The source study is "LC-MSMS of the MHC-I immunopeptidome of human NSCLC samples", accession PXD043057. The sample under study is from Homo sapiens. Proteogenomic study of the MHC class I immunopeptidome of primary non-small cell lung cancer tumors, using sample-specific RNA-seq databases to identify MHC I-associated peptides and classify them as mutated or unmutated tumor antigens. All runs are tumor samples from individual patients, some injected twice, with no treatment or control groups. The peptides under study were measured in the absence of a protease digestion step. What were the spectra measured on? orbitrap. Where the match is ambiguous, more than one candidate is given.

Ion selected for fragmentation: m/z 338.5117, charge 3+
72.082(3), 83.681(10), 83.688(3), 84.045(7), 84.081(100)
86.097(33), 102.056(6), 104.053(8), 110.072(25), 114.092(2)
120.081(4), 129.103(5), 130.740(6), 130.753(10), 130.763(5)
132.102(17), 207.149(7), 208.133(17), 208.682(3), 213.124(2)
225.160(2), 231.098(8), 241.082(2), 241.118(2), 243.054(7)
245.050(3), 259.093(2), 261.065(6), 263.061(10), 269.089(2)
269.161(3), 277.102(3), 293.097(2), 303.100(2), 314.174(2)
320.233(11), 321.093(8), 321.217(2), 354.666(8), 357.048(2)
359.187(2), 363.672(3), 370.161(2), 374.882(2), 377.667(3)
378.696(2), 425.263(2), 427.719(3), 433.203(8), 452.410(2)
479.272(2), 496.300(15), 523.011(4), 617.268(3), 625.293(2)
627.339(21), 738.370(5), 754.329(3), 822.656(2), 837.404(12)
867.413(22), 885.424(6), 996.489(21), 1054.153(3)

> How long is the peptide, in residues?
Number of residues: 8.

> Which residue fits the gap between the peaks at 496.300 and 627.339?
Peak-to-peak difference 131.039; matches methionine (M), residue mass 131.040.

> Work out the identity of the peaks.
  84.045 immonium E-H2O
  84.081 immonium K-NH3
  86.097 immonium L/I
  102.056 immonium E
  104.053 immonium M
  110.072 immonium H
  114.092 y1-H2O
  132.102 y1
  241.118 b2-NH3
  269.161 y2
  314.174 y5++
  359.187 int. MAR
  370.161 b3-NH3
  378.696 y6++
  425.263 y3
  433.203 b7-NH3++
  479.272 y4-NH3
  496.300 y4
  627.339 y5
  738.370 y6-H2O
  867.413 y7-H2O
  885.424 y7

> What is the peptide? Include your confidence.
  KEEMARHL | near certain

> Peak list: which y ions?
y1, y2, y3, y4, y5, y6 and y7.

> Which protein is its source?
Vimentin (VIM, P08670), residues 373 to 380 (other genes whose proteins hold it: 1).

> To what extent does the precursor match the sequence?
Compared with the calculated m/z (338.5114), the error amounts to +0.9 ppm.